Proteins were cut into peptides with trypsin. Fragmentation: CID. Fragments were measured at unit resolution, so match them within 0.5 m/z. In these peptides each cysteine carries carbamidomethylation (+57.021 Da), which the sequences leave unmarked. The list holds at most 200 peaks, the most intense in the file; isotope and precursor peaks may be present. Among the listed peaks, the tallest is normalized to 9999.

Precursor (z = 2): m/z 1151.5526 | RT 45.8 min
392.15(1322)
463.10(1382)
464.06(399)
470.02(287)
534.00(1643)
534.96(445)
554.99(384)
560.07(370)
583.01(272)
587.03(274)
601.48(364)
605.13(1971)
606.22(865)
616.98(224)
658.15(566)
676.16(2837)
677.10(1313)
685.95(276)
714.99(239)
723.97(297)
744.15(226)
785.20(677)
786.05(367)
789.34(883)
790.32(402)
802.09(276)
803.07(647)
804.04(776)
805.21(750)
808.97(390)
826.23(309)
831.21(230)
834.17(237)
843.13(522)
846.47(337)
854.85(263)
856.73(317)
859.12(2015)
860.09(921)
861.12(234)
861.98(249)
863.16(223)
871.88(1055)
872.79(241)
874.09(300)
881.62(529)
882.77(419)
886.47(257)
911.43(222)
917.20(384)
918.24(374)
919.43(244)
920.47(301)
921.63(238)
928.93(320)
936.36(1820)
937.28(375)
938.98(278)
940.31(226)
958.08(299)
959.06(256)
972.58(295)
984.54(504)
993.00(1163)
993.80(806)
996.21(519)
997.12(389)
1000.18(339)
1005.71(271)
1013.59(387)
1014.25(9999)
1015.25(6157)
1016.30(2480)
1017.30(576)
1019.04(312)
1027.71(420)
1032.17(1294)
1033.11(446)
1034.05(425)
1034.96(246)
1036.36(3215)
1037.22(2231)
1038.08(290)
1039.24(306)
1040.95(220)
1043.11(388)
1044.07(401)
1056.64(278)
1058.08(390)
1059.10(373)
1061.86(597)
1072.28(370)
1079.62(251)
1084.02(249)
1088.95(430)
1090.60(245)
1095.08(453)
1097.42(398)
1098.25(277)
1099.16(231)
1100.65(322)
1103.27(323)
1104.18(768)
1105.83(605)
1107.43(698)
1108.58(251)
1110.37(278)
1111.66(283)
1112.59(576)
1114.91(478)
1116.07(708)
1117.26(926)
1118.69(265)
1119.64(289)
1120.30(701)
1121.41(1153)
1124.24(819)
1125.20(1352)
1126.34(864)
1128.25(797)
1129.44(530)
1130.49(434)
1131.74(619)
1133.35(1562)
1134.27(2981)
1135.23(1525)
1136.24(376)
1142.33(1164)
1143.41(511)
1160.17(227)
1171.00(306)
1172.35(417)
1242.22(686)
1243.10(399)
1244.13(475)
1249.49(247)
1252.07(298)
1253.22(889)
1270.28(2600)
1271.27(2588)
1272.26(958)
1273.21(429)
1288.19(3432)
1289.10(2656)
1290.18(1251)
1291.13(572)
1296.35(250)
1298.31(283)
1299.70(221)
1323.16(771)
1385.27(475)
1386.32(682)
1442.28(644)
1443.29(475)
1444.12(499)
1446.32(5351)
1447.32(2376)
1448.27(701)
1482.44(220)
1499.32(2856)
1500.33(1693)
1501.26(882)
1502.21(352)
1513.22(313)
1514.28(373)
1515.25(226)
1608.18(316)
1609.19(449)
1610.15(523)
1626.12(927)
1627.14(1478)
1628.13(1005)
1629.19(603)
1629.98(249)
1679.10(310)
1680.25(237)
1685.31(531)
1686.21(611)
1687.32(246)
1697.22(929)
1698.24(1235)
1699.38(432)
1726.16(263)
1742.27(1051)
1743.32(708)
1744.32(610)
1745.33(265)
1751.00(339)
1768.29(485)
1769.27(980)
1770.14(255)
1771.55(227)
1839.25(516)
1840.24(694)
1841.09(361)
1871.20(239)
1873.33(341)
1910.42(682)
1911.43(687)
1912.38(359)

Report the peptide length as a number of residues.
24 amino acid residues.

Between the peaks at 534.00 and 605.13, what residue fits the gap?
For a gap of 71.13, the match is alanine (A), with residue mass 71.04.

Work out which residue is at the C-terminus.
It is lysine (K).

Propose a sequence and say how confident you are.
MVSIEGGEGGDQQPQIAAAATSGK
ID confidence: 99%
Lower-ranked matches: -

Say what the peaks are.
392.15 [y4]; 463.10 [y5]; 464.06 [y5 M+1]; 534.00 [y6]; 534.96 [y6 M+1]; 560.07 [b5]; 605.13 [y7]; 606.22 [y7 M+1]; 616.98 [b6]; 676.16 [y8]; 677.10 [y8 M+1]; 785.20 [b8-H2O]; 786.05 [b8-H2O M+1]; 789.34 [y9]; 790.32 [y9 M+1]; 803.07 [b8]; 871.88 [y19 2+]; 936.36 [y20 2+]; 993.00 [y21 2+]; 1014.25 [y11]; 1015.25 [y11 M+1]; 1032.17 [b11]; 1033.11 [b11 M+1]; 1036.36 [y22 2+]; 1270.28 [b13-H2O or y13]; 1288.19 [b13]; 1289.10 [b13 M+1]; 1499.32 [y16]; 1500.33 [y16 M+1]